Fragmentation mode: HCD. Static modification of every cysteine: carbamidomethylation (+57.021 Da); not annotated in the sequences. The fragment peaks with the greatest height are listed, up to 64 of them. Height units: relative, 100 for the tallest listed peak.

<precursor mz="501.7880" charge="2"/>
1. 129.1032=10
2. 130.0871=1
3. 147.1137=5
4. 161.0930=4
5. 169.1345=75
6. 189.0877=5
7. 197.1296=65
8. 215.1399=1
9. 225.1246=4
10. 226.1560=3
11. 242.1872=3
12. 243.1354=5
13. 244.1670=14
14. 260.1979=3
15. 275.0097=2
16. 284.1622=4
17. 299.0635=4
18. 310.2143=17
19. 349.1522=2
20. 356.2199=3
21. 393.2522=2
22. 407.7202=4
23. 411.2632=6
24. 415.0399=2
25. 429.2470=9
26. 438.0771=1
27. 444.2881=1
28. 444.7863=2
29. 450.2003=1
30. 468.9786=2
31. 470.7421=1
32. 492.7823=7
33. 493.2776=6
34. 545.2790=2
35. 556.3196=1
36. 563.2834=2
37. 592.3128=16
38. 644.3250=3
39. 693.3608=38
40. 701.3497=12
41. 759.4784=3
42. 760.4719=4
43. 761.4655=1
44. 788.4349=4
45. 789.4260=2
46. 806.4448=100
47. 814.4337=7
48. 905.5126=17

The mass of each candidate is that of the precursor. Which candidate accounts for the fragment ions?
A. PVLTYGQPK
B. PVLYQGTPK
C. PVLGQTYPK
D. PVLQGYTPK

It's A: PVLTYGQPK.

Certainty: 0.99
Explained peaks:
y7: 806.44
a2: 169.13
b2: 197.13
y6: 693.36
b3: 310.21
y8: 905.51
y5: 592.31
y2: 244.17
y1-H2O: 129.10
y4: 429.25
precursor-H2O++: 492.78
precursor-NH3++: 493.28
b4: 411.26
y1: 147.11
y7-H2O: 788.43
y2-H2O: 226.16
y7-NH3: 789.43
b4-H2O: 393.25
int YGQ: 349.15
y1-NH3: 130.09
b5-H2O: 556.32
int LT: 215.14
int TYGQ: 450.20